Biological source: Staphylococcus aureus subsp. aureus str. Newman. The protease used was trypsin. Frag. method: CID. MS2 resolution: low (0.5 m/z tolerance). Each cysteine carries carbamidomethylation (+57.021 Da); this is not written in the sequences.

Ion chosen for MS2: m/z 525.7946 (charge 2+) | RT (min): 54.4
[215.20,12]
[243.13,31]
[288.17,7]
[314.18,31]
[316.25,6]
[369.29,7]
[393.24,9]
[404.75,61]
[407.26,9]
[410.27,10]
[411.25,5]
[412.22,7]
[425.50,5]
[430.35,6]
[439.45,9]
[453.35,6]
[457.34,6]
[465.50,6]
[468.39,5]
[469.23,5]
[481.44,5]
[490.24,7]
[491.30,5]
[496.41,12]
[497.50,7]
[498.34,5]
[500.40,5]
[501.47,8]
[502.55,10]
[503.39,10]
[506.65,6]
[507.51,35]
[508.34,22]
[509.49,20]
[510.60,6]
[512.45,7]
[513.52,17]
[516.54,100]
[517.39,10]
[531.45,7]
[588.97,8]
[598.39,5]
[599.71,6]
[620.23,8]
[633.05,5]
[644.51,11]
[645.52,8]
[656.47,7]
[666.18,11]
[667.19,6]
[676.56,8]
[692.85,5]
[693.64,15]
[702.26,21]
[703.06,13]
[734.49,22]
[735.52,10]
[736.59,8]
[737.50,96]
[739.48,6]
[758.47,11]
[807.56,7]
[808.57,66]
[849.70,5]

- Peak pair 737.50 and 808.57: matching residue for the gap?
  It works out to 71.07, which fits alanine (A) (residue mass 71.04).

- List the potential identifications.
  * IEAPIPGTSR[Label:13C(6)15N(4)]	near certain, 99%

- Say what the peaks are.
    516.54 prec-H2O 2+
  737.50 y7
  808.57 y8
  404.75 y8 2+
  243.13 b2
  314.18 b3
  215.20 a2
  393.24 b4-H2O
  412.22 y4-H2O
  430.35 y4

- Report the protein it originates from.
  FtsK/SpoIIIE (DNA translocase stage III) family protein (NWMN_1634, A0A0H3K908), residues 898 to 907.

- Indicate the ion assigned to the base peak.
  You are looking at prec-H2O 2+ at m/z 516.54, which corresponds to the whole peptide after loss of water.

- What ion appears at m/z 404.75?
  It is y8 2+ at m/z 404.75: the last 8 residues (APIPGTSR), charge 2+.

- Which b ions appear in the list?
  b2 and b3.